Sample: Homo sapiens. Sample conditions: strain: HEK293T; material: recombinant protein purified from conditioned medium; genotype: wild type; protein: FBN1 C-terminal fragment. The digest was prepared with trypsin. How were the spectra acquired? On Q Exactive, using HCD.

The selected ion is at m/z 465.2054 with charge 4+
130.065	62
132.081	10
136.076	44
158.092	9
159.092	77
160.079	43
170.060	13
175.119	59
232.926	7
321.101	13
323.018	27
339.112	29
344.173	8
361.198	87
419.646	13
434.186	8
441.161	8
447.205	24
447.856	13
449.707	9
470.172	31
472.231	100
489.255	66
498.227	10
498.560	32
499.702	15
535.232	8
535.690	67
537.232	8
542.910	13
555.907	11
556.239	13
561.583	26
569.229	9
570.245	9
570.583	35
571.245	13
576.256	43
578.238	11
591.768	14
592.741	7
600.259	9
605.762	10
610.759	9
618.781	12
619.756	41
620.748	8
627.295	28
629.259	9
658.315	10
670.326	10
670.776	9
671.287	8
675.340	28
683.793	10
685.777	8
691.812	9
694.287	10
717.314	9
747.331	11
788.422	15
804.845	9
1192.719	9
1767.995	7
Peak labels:
| m/z | ion |
|---|---|
| 158.092 | y1-NH3 |
| 159.092 | immonium W |
| 175.119 | y1 |
| 344.173 | y2-NH3 |
| 361.198 | y2 |
| 472.231 | y3-NH3 |
| 489.255 | y3 |
| 535.232 | y7^2 |
| 591.768 | y8^2 |
| 618.781 | y9-NH3^2 |
| 627.295 | y9^2 |
| 658.315 | y4-NH3 |
| 675.340 | y4 |
| 691.812 | y10^2 |
| 747.331 | y11-NH3^2 |
| 788.422 | y5 |
| 804.845 | y12-NH3^2 |
Rank 1: MTDQEAIQDLWQWR with a potassium ion in place of a proton (+37.956 Da); the site is not settled
Conf.: highly likely, 90%
Could also be: none in contention
Protein: Nucleophosmin (NPM1, P06748) | Location: 278-291 | Taxon: Homo sapiens | Observed mass: 1856.792 Da